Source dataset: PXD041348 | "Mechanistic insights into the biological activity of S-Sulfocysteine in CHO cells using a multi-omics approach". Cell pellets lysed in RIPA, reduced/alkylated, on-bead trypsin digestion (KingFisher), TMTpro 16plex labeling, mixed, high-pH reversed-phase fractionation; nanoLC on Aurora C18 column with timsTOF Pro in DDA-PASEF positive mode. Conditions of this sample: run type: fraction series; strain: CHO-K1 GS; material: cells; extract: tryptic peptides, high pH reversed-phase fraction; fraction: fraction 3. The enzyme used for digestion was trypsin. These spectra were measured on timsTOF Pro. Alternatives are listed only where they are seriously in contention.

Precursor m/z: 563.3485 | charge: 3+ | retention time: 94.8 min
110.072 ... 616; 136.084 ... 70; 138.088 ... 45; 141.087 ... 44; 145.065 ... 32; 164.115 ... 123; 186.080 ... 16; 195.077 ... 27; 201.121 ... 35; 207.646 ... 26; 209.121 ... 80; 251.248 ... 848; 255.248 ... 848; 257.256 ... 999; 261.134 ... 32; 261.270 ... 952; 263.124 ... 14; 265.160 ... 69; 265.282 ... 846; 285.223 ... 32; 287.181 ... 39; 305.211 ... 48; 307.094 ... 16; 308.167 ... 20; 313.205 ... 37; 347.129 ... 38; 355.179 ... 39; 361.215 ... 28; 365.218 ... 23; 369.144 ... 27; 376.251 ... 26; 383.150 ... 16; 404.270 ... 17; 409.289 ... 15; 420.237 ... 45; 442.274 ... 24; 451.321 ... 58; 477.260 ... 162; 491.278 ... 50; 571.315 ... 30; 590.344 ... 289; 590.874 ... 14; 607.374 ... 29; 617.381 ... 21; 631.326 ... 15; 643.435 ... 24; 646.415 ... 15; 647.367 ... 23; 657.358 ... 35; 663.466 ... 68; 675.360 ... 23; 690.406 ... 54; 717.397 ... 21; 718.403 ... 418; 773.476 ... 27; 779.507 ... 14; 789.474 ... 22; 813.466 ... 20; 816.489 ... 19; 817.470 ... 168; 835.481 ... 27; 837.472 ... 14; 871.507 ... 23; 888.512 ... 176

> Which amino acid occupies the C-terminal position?
K, that is, lysine.

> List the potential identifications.
[TMTpro]-DGLQVAHVLK[TMTpro]
Certainty: firm

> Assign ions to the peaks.
110.072	imm(H)
305.211	tag ion
420.237	b1
451.321	y1
477.260	b2
590.344	b3
663.466	y3
690.406	a4
718.403	b4
789.474	a5
817.470	b5
888.512	b6

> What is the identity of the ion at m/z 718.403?
The peak at m/z 718.403 is b4: the first 4 residues (DGLQ), charge 1+.

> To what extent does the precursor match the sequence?
The computed m/z is 563.3499; the error is therefore -2.4 ppm.

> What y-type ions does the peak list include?
y1 and y3.